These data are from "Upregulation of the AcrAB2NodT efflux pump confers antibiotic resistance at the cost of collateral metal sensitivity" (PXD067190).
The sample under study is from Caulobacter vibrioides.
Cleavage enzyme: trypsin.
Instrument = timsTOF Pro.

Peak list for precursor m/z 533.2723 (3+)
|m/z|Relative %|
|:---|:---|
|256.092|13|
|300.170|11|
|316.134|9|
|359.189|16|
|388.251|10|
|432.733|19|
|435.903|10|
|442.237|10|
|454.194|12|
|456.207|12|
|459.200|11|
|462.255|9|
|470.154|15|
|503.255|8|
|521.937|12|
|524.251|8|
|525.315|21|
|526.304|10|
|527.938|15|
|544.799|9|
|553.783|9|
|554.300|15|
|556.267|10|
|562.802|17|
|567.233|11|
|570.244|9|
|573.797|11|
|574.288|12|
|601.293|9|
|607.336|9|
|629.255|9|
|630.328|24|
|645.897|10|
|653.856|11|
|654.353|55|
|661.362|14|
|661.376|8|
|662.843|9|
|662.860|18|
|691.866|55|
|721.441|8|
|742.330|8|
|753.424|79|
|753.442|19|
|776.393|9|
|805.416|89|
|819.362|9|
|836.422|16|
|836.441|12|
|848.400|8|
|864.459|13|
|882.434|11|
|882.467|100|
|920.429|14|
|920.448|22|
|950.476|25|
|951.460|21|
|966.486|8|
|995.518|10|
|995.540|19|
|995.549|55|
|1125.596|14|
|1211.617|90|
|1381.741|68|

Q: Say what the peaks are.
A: b_3-18 256.092, internal TGLS 359.189, y_4 388.251, y_8-18^2 432.733, b_5-18 456.207, y_5 525.315, y_10^2 562.802, y_12-18^2 653.856, y_6 654.353, y_12^2 662.860, y_7 753.424, y_8-18 864.459, y_8 882.467, y_9 995.549, y_11 1211.617, y_13 1381.741

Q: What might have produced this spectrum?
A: DTGLSEIEVEHAGLK
Conf.: 0.99
Other candidates: nothing close

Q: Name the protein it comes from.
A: Biotin carboxyl carrier protein of acetyl-CoA carboxylase (B7Z12_16175, A0A258CY28), residues 30 to 44 (not unique: other genes encoding it, 1).